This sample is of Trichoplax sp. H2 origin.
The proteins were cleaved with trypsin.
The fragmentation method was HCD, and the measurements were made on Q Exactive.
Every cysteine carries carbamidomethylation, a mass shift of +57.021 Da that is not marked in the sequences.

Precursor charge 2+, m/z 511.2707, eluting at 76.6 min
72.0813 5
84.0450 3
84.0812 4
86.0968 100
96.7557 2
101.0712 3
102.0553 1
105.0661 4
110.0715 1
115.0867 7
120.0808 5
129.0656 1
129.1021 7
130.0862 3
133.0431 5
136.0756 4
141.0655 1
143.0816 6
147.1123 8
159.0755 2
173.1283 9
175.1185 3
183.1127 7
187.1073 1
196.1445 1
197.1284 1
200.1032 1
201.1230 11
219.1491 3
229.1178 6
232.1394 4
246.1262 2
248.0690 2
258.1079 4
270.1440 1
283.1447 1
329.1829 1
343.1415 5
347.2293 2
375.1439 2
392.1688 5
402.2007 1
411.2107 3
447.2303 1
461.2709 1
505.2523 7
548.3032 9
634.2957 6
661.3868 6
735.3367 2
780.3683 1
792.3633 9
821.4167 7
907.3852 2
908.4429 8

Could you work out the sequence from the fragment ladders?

Given a precursor m/z of 511.2707 and a charge of 2+, the neutral mass equals 1020.527 Da.

y series read C-terminus first; origin at water plus a proton (19.018):
y1 147.1123: +128.0945 = K
y3 347.2293: +200.1170 = a mass that would fit L/I + S, or T + V
y4 461.2709: +114.0416 = N
y5 548.3032: +87.0323 = S
y6 661.3868: +113.0836 = L/I
y7 821.4167: +160.0299 = C(+57.02)
y8 908.4429: +87.0262 = S
Taking the last y ion from MH+ leaves 113.09 = L/I

Together the steps give LSCLSN<gap 200.1170>K, with each open stretch written as its mass. Any L could be I.

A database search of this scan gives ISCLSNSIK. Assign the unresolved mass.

SI accounts for the 200.1170 gap (calc. 200.116).
Whole peptide: calculated 1020.527 Da, measured 1020.527.

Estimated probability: 99%
Assignments: 86.0968 -> imm L/I, 201.1230 -> b2, 548.3032 -> y5, 173.1283 -> a2, 908.4429 -> y8, 147.1123 -> y1, 129.1021 -> y1-H2O, 183.1127 -> b2-H2O, 821.4167 -> y7, 661.3868 -> y6, 133.0431 -> imm C(cam), 343.1415 -> b3-H2O, 84.0812 -> imm K-NH3, 130.0862 -> y1-NH3, 411.2107 -> y7++, 347.2293 -> y3, 248.0690 -> SC internal, 402.2007 -> LSNS internal, 461.2709 -> y4
Likely co-fragmented peptide: LDGTELCGR, 2+, precursor 510.74. Ions: 175.1185 -> y1, 229.1178 -> b2, 232.1394 -> y2, 392.1688 -> y3, 505.2523 -> y4, 634.2957 -> y5, 792.3633 -> y7